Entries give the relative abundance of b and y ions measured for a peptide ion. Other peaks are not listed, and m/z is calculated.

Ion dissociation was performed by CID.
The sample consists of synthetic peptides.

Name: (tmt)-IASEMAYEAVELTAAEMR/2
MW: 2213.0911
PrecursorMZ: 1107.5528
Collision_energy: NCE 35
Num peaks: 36
343.254 22 b1
414.291 22 b2
435.202 3 y3
501.323 22 b3
506.239 7 y4
577.276 13 y5
630.366 68 b4
678.324 18 y6
691.835 1 y12 2+
727.353 1 y13 2+
761.406 75 b5
791.408 54 y7
792.873 15 y14 2+
832.444 100 b6
900.911 2 y16 2+
920.451 50 y8
936.429 2 y17 2+
995.507 54 b7
1019.519 31 y9
1090.556 71 y10
1124.550 58 b8
1195.587 58 b9
1219.599 52 y11
1294.655 45 b10
1382.662 76 y12
1423.698 38 b11
1453.699 63 y13
1536.782 17 b12
1584.740 42 y14
1637.829 8 b13
1708.866 1 b14
1713.782 15 y15
1779.904 6 b15
1800.814 24 y16
1871.851 42 y17
1908.946 8 b16

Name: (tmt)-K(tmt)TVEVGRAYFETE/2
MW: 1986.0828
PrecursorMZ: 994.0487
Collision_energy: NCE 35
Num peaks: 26
378.151 1 y3
525.219 1 y4
536.842 6 b6 2+
587.428 31 b1
600.780 2 y10 2+
614.893 28 b7 2+
650.411 16 b8 2+
688.282 12 y5
700.838 6 y12 2+
731.943 40 b9 2+
759.320 8 y6
787.544 16 b3
805.477 34 b10 2+
869.998 92 b11 2+
915.421 36 y7
916.587 100 b4
920.522 67 b12 2+
972.442 51 y8
1015.655 17 b5
1071.510 60 y9
1072.677 22 b6
1200.553 11 y10
1228.778 2 b7
1299.622 16 y11
1400.669 30 y12
1462.878 1 b9

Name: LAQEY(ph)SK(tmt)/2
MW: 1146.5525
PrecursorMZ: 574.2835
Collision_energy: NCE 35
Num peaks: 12
185.128 2 b2
313.187 10 b3
376.276 47 y1
418.194 5 y4 2+
442.230 12 b4
463.308 38 y2
482.223 100 y5 2+
517.742 13 y6 2+
685.259 16 b5
706.337 36 y3
772.291 4 b6
835.380 20 y4

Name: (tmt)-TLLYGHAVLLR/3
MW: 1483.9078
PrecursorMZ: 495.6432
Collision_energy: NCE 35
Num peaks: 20
175.119 6 y1
288.203 3 y2
354.729 34 y6 2+
383.240 13 y7 2+
401.287 16 y3
444.302 73 b2
457.768 100 b6 2+
464.772 11 y8 2+
500.355 24 y4
521.314 1 y9 2+
542.821 25 b8 2+
557.386 30 b3
571.393 80 y5
599.363 14 b9 2+
655.905 3 b10 2+
708.452 7 y6
720.449 18 b4
765.473 10 y7
777.471 55 b5
928.536 3 y8

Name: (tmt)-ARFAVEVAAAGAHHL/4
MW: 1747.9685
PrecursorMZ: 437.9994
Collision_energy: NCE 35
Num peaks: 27
203.614 1 y3 2+
239.132 2 y4 2+
267.643 10 y5 2+
269.161 3 y2
303.161 19 y6 2+
338.680 11 y7 2+
358.861 4 y11 3+
374.198 3 y8 2+
387.745 2 b5 2+
406.220 11 y3
423.733 3 y9 2+
452.266 11 b6 2+
477.257 5 y4
483.597 1 y14 3+
488.254 2 y10 2+
494.279 2 b13 3+
501.800 21 b7 2+
534.278 32 y5
537.319 78 b8 2+
539.965 12 b14 3+
573.307 100 y12 2+
605.315 14 y6
608.356 11 b10 2+
636.867 10 b11 2+
672.385 2 b12 2+
676.353 5 y7
740.915 2 b13 2+

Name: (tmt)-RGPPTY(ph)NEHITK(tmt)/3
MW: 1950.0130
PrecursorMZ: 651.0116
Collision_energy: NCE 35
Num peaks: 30
319.203 1 b4 2+
364.237 12 y4 2+
369.727 2 b5 2+
376.276 29 y1
386.271 11 b1
428.758 5 y5 2+
443.293 18 b2
477.323 87 y2
485.780 2 y6 2+
491.241 21 b6 2+
540.346 4 b3
548.263 25 b7 2+
590.407 54 y3
607.294 20 y7 2+
612.784 100 b8 2+
637.398 12 b4
657.818 4 y8 2+
681.314 100 b9 2+
706.345 9 y9 2+
727.466 16 y4
737.856 29 b10 2+
738.446 21 b5
754.871 25 y10 2+
783.382 27 y11 2+
788.380 4 b11 2+
856.509 7 y5
970.552 7 y6
981.476 2 b6
1095.519 4 b7
1224.561 9 b8